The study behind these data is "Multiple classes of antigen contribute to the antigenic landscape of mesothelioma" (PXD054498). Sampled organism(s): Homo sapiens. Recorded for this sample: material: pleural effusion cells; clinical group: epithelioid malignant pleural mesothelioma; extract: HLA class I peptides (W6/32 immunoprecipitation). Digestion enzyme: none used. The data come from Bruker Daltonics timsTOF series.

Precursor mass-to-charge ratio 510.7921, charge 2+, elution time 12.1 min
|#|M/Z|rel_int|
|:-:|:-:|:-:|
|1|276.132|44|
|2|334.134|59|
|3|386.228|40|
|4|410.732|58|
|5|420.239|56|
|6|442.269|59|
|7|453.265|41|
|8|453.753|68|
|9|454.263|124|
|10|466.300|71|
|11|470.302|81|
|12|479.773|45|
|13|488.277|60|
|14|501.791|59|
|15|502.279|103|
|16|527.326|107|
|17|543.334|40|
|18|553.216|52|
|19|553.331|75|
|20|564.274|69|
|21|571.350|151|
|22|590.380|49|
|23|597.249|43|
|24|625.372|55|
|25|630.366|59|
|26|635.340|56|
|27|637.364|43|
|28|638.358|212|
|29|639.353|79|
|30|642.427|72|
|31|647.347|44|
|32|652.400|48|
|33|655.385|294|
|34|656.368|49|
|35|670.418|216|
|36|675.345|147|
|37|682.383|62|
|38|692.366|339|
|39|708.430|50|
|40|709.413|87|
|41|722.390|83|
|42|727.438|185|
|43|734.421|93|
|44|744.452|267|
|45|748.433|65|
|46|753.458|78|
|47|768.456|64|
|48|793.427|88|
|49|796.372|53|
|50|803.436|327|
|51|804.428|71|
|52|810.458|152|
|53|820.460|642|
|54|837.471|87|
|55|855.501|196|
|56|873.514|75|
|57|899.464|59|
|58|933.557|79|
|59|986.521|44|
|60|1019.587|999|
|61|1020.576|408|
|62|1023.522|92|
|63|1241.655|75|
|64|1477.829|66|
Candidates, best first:
- SLKKNVGQF, 99%
Mods: none; Molecular formula: C46H77N13O13; Theoretical neutral mass: 1019.5764 Da; Intensity explained: 42%; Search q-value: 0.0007; Source protein: Protein DEK (DEK, P35659); Protein's organism: Homo sapiens; Neutral mass: 1019.570 Da; Order taken from the database: S1-L2
Marked peaks: 820.460 is y7, 1020.576 is precursor, 692.366 is y6, 803.436 is y7-NH3, 670.418 is b6, 855.501 is b8, 727.438 is b7, 571.350 is b5, 675.345 is y6-NH3, 502.279 is precursor-NH3²⁺, 470.302 is internal-KKNV, 642.427 is a6, 804.428 is y7-NH3 13C, 564.274 is y5, 334.134 is y3-NH3, 501.791 is precursor-H2O²⁺, 410.732 is y7²⁺, 652.400 is b6-H2O, 276.132 is y2-H2O